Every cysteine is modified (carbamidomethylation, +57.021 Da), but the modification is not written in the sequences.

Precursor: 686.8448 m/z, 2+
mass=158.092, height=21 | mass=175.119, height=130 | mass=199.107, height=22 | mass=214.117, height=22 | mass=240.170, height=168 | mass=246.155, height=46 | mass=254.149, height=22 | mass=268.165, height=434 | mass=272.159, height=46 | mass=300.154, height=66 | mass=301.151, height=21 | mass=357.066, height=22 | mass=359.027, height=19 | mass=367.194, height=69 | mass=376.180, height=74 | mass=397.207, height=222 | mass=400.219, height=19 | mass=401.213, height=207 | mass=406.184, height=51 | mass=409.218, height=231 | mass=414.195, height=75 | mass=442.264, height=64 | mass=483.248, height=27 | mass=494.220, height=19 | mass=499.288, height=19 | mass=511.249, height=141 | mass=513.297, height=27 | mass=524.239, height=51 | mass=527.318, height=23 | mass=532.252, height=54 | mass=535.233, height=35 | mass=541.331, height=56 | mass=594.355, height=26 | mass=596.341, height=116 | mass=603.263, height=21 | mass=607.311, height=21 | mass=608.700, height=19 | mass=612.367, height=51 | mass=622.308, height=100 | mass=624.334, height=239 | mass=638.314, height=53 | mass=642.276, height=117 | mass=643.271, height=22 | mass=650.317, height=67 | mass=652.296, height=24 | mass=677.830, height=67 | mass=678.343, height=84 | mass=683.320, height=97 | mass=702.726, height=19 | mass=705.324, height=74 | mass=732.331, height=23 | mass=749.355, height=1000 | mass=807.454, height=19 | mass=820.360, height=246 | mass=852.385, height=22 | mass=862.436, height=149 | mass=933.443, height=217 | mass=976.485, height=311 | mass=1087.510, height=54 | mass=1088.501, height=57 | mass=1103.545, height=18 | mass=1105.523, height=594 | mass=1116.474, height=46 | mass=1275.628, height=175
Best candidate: (+42.01)-PKENLPQDYAR 70%; or PK(+42.01)ENLPQDYAR 30%
Protein's organism: Homo sapiens
Precursor neutral mass: 1371.675 Da
Matched peaks (first sequence):
ion	m/z
y1-NH3	158.092
y1	175.119
a2	240.170
y2	246.155
b2	268.165
b3	397.207
y3	409.218
b4-NH3	494.220
b4	511.249
y4	524.239
a5	596.341
b5-NH3	607.311
b5	624.334
y5	652.296
p-H2O^2+	677.830
y6-NH3	732.331
y6	749.355
y7	862.436
y8	976.485
y9-H2O	1087.510
y9-NH3	1088.501
y9	1105.523

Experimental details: Source species: Homo sapiens. A COFRADIC protocol is applied to enrich ubiquitinated peptides from a native human Jurkat cell lysate and map endogenous ubiquitination sites without tagged ubiquitin or remnant antibodies. A single lysate was processed and its COFRADIC fractions were analysed separately by LC-MS/MS. Recorded for this sample: run type: fraction series; strain: Jurkat; material: cell lysate; extract: ubiquitinated peptides (COFRADIC enrichment); method: Q Exactive. For these spectra the fragmentation method was HCD.